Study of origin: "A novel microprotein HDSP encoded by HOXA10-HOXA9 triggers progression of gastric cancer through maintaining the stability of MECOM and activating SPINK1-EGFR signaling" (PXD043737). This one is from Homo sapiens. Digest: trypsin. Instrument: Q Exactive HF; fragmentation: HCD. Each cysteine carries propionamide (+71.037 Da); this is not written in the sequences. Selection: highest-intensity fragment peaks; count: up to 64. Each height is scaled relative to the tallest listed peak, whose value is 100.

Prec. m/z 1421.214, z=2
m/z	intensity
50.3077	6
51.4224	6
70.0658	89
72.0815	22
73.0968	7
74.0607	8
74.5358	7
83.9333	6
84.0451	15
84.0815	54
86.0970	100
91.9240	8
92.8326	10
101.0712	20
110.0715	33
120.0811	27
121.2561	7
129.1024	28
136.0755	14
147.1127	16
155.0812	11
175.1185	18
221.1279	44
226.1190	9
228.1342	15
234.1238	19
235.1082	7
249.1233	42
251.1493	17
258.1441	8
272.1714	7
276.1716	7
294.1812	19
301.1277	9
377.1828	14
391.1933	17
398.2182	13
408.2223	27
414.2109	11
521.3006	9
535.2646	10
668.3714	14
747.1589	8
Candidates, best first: {"TFIGPGGNM[Oxidation]PGYLRPETAQGIFLNFK": "60%", "anything else": "40%"}
Observed mass: 2840.413 Da
Fragment annotation: 70.0658 immonium P; 74.0607 a1+; 84.0451 immonium E-H2O; 84.0815 immonium K-NH3; 86.0970 immonium L/I; 101.0712 immonium Q; 120.0811 immonium F; 129.1024 y1-H2O+; 136.0755 immonium Y; 147.1127 y1+; 155.0812 internal GP; 221.1279 a2+; 228.1342 internal LN; 249.1233 b2+; 276.1716 y2-H2O+; 294.1812 y2+; 391.1933 y3-NH3+; 408.2223 y3+; 521.3006 y4+; 668.3714 y5+